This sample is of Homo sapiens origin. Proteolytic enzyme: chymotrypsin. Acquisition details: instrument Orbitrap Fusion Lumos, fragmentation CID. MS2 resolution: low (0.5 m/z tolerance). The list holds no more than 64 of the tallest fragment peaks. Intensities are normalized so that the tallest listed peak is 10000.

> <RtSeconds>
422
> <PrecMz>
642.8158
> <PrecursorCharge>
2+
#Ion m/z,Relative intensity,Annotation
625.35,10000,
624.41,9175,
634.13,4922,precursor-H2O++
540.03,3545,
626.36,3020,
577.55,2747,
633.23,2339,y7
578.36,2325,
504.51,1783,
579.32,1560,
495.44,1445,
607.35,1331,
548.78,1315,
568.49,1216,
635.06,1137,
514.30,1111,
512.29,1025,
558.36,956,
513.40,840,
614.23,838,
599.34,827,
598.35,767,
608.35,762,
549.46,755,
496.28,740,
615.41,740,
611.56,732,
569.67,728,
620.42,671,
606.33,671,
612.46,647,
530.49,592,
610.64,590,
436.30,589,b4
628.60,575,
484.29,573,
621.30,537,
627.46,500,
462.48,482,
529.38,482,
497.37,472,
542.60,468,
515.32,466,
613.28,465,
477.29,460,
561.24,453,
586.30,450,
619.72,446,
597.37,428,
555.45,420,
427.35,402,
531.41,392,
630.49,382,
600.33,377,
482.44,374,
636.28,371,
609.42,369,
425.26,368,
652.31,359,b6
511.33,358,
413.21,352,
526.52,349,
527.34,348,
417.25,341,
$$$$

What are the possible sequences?
* RAAHSEGNTTAGL 98%

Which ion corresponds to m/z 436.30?
Identity of m/z 436.30: b4 - the first 4 residues (RAAH), charge 1+.

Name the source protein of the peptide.
T-complex protein 1 subunit beta (CCT2, P78371), residues 466 to 478.

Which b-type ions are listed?
b4 and b6.